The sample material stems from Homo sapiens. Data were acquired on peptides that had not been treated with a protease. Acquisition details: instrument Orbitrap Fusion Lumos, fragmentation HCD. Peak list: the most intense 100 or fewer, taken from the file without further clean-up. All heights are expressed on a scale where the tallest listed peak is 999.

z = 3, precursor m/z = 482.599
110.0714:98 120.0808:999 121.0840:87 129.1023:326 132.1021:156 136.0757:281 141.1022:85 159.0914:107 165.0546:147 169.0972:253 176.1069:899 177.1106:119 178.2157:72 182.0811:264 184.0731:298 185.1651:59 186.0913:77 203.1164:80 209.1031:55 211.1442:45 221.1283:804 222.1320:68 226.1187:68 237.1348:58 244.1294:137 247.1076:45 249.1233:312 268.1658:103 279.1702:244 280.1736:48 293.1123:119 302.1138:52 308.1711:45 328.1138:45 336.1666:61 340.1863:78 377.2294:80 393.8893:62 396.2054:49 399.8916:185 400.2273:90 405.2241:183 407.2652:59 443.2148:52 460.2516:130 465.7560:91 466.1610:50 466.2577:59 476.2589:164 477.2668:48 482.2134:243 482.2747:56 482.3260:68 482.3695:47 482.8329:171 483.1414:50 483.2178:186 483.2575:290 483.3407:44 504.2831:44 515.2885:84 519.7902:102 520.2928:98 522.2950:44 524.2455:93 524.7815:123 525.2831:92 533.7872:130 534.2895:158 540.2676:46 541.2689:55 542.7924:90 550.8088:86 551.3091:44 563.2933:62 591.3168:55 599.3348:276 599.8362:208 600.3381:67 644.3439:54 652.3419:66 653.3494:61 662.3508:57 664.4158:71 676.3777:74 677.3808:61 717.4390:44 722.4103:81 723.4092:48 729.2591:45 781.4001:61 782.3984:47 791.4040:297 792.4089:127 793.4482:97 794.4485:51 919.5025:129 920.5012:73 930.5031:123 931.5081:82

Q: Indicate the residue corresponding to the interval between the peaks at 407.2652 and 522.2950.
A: Peak-to-peak difference 115.0298; matches aspartate (D), residue mass 115.0269.

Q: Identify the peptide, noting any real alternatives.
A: FTPAVHASLDKFL
Match confidence: 99%
Other possibilities: none

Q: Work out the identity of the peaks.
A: imm(F) at 120.0808 | a2 at 221.1283 | b2 at 249.1233 | y11²⁺ at 599.3348 | y2 at 279.1702 | y11²⁺ M+1 at 599.8362 | y11³⁺ at 399.8916 | internal-PAVH at 405.2241 | internal-PAVHA at 476.2589 | y1 at 132.1021 | y8 at 930.5031 | internal-PAV at 268.1658 | imm(H) at 110.0714 | y7 at 793.4482 | y8²⁺ at 465.7560 | y11³⁺ M+1 at 400.2273 | imm(F) M+1 at 121.0840 | y10²⁺ at 550.8088 | y9²⁺ at 515.2885 | y8 M+1 at 931.5081 | y6 at 722.4103 | a2 M+1 at 222.1320 | y11²⁺ M+2 at 600.3381 | internal-PAVHAS at 563.2933 | y3 at 407.2652 | y8²⁺ M+1 at 466.2577 | y7 M+1 at 794.4485 | internal-PAVHA M+1 at 477.2668 | y2 M+1 at 280.1736 | y6 M+1 at 723.4092 | internal-AVH at 308.1711 | y10²⁺ M+1 at 551.3091 | y4-H2O at 504.2831 | y4 at 522.2950